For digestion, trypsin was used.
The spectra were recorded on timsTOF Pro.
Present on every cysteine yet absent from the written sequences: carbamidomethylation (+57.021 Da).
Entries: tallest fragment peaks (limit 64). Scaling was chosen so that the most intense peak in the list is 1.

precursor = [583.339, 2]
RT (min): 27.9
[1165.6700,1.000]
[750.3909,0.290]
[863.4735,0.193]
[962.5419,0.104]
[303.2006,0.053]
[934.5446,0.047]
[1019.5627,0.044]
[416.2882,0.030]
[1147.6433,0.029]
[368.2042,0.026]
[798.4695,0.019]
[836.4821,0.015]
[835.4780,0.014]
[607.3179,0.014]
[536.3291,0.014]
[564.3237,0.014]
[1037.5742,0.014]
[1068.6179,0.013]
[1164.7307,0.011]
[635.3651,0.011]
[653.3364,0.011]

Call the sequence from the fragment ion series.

Precursor at m/z 583.339 and 2+, hence neutral mass 1164.663 Da.

y series, read from the C-terminus, beginning at water plus a proton (19.018):
y 303.2006: +284.1828 = possibly K + R
y 416.2882: +113.0876 = L/I
y 798.4695: +382.1813 = a gap of unknown composition
y 1068.6179: +270.1484 = possibly N + R
Remainder from the last y ion to MH+: 97.05 = P

b series | from N-terminus | start H+ (1.007):
b 368.2042: +367.1969 = a gap of unknown composition
b 564.3237: +196.1195 = possibly P + V
b 635.3651: +71.0414 = A
b 750.3909: +115.0258 = D
b 863.4735: +113.0826 = L/I
b 962.5419: +99.0684 = V
b 1019.5627: +57.0208 = G
Between the last b ion and the whole peptide (MH+ - H2O): 128.10 = K

So far the sequence reads P<gap 270.1484><gap 196.1195>ADLVGK, with masses in place of the unread parts. L is written for L/I.

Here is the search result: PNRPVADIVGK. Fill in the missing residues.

- NR: calculated 270.144, observed 270.1484
- PV: calculated 196.121, observed 196.1195
Peptide mass: 1164.662 Da (calculated).

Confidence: confident
Assigned peaks: 303.2006: y3, 368.2042: b3, 416.2882: y4, 536.3291: a5, 564.3237: b5, 635.3651: b6, 750.3909: b7, 798.4695: y8, 835.4780: a8, 836.4821: a8 iso1, 863.4735: b8, 934.5446: a9, 962.5419: b9, 1019.5627: b10, 1068.6179: y10, 1165.6700: p